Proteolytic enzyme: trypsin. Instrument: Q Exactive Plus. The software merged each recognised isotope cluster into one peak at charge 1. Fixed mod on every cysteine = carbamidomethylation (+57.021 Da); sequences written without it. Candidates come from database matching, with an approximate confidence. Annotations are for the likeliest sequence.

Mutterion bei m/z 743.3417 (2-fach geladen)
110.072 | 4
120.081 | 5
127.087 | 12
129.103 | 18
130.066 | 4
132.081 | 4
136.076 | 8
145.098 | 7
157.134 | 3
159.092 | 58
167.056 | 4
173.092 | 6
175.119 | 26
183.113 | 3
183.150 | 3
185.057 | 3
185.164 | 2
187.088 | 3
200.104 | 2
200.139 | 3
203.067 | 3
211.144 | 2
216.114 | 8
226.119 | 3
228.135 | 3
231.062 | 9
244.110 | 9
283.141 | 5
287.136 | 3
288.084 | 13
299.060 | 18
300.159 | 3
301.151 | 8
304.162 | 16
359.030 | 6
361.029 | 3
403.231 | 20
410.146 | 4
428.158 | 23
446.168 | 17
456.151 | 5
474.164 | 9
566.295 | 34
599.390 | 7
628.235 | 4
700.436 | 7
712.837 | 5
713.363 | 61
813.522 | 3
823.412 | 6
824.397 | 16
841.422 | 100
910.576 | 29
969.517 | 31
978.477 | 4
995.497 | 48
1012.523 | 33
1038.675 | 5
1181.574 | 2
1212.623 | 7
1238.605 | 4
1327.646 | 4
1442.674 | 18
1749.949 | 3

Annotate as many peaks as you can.
120.081 (Imm-F); 136.076 (Imm-Y); 159.092 (Imm-W); 175.119 (y1); 203.067 (a2); 216.114 (int(GW-CO)); 231.062 (b2); 244.110 (int(GW)); 287.136 (y2-NH3); 288.084 (b3); 304.162 (y2); 403.231 (y3); 446.168 (a4); 456.151 (b4-H2O); 474.164 (b4); 566.295 (y4); 628.235 (b5-NH3); 713.363 (y5); 823.412 (y6-H2O); 824.397 (y6-NH3); 841.422 (y6); 995.497 (y7-NH3); 1012.523 (y7); 1181.574 (y8-NH3); 1238.605 (y9-NH3)

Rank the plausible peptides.
DDGWK(+43.01)QFYVER [90%]

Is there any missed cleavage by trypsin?
No missed sites.

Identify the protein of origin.
DEAD/DEAH box helicase family protein (HWQ14_10605, A0A7H8UE78), residues 532 to 542.

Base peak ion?
That's y6 at m/z 841.422, in other words the last 6 residues (QFYVER), charge 1+.